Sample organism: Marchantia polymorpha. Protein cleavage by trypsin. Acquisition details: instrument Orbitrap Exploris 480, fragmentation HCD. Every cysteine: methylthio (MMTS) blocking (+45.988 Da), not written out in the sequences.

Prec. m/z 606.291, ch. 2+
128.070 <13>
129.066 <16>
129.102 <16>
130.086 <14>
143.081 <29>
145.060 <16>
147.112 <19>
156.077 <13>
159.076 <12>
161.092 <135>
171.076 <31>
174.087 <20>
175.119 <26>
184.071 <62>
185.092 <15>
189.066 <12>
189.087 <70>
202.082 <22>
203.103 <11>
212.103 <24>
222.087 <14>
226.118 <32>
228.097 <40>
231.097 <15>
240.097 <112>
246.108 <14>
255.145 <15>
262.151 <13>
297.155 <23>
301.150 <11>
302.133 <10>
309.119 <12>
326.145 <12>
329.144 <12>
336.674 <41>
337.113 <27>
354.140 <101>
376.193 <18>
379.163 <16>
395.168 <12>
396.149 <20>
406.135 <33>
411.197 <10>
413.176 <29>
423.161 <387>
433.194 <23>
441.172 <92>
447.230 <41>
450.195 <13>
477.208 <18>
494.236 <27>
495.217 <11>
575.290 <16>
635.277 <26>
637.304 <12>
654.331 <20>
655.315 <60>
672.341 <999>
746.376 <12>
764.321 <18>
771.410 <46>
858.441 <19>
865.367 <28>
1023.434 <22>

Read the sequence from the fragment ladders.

Precursor m/z 606.291, charge 2+, neutral mass 1210.567 Da.

Here is the y series, read from the C-terminus and starting from water plus a proton (19.018):
y1 175.119: +156.101 = R
y2 262.151: +87.032 = S
y3 376.193: +114.042 = N
y4 447.230: +71.037 = A
y5 575.290: +128.060 = Q
y6 672.341: +97.051 = P
y7 771.410: +99.069 = V
y8 858.441: +87.031 = S
Last y -> MH+ (whole peptide): 353.13 = a gap, not read here

The b series goes from the N-terminus, and its starting value is a proton (1.007):
b(n) 240.097: +239.090 = a gap, not read here
b(n) 354.140: +114.043 = N
b(n) 441.172: +87.032 = S

Putting the steps together: [239.090]NSVPQANSR. This is not a full sequence.

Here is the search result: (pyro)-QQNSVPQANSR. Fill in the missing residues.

(pyro)-QQ weighs 239.091, for the gap of 239.090.
Whole peptide: calculated 1210.569 Da, measured 1210.567.

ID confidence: near certain
Assigned peaks:
m/z 672.341: y6
m/z 423.161: b4-H2O
m/z 240.097: b2
m/z 354.140: b3
m/z 441.172: b4
m/z 184.071: NS-H2O internal
m/z 655.315: y6-NH3
m/z 771.410: y7
m/z 336.674: y6^2
m/z 447.230: y4
m/z 226.118: PQ internal
m/z 413.176: a4
m/z 337.113: b3-NH3
m/z 175.119: y1
m/z 212.103: a2
m/z 297.155: PQA internal
m/z 202.082: NS internal
m/z 654.331: y6-H2O
m/z 174.087: NS-CO internal
m/z 858.441: y8
m/z 376.193: y3
m/z 575.290: y5
m/z 222.087: b2-H2O
m/z 262.151: y2
m/z 326.145: a3
m/z 301.150: NSV internal
m/z 411.197: PQAN internal